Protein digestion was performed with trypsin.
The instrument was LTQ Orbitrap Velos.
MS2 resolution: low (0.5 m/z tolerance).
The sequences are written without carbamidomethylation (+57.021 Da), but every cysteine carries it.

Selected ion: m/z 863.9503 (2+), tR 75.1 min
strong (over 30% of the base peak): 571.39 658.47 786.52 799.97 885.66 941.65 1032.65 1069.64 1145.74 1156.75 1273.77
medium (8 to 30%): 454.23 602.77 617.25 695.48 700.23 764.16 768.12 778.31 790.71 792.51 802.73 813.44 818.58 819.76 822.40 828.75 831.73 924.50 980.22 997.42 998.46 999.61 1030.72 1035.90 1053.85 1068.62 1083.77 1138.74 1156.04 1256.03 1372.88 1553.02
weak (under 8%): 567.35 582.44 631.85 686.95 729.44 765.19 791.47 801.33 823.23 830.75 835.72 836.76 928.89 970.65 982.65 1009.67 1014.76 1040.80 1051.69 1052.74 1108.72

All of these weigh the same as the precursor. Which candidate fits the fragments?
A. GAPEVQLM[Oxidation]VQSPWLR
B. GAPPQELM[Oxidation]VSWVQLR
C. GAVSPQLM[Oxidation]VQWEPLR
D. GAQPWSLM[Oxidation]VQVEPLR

A, that is, GAPEVQLM[Oxidation]VQSPWLR. b and y ions matched in the spectrum: 18 for A, 3 for B, 6 for C and 4 for D.

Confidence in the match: firm, 99%
Fragment assignments:
454.23,b5
571.39,y4
582.44,b6
658.47,y5
686.95,y11 2+
695.48,b7
786.52,y6
799.97,y13 2+
835.72,y14 2+
885.66,y7
924.50,b9-NH3
941.65,b9
1014.76,y8-H2O
1032.65,y8
1051.69,b10-H2O
1052.74,b10-NH3
1069.64,b10
1138.74,b11-H2O
1145.74,y9
1156.75,b11
1273.77,y10
1372.88,y11
1553.02,b14